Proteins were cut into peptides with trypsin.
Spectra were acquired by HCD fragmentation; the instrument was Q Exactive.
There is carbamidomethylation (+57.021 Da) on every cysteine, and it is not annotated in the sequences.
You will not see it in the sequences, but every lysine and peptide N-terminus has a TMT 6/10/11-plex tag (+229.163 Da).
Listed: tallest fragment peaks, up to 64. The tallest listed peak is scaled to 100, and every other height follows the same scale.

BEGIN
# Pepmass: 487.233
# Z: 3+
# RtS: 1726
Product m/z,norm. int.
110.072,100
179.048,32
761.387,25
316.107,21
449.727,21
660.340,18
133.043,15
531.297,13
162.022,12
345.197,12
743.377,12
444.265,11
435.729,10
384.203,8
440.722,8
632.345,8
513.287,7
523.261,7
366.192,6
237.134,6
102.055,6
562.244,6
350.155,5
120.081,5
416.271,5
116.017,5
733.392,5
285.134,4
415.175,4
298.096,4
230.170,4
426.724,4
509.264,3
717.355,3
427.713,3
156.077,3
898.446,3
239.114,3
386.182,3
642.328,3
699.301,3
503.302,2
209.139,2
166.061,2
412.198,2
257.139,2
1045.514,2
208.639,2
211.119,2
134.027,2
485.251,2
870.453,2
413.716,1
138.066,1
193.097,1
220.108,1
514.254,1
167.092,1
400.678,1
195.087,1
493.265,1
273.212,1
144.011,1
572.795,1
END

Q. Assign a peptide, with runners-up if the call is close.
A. DVSETHFVHC
How sure: 99%

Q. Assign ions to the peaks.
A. 102.055 is imm E, 110.072 is imm H, 120.081 is imm F, 133.043 is imm C(cam), 179.048 is y1, 209.139 is int. VH-CO, 211.119 is int. TH-CO, 230.170 is tag ion, 237.134 is int. VH, 239.114 is int. TH, 257.139 is int. HF-CO, 285.134 is int. HF, 298.096 is y2-H2O, 316.107 is y2, 345.197 is b1, 350.155 is y5^2, 384.203 is int. HFV, 386.182 is int. THF, 400.678 is y6^2, 415.175 is y3, 416.271 is a2, 440.722 is b6-H2O^2, 444.265 is b2, 449.727 is b6^2, 485.251 is int. THFV, 503.302 is a3, 513.287 is b3-H2O, 514.254 is b7-H2O^2, 523.261 is b7^2, 531.297 is b3, 562.244 is y4, 572.795 is b8^2, 632.345 is a4, 642.328 is b4-H2O, 660.340 is b4, 699.301 is y5, 733.392 is a5, 743.377 is b5-H2O, 761.387 is b5, 870.453 is a6, 898.446 is b6, 1045.514 is b7

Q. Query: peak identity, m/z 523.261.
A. The peak at m/z 523.261 is assigned to b7^2, which represents the first 7 residues (DVSETHF), charge 2+.

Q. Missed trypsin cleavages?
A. None.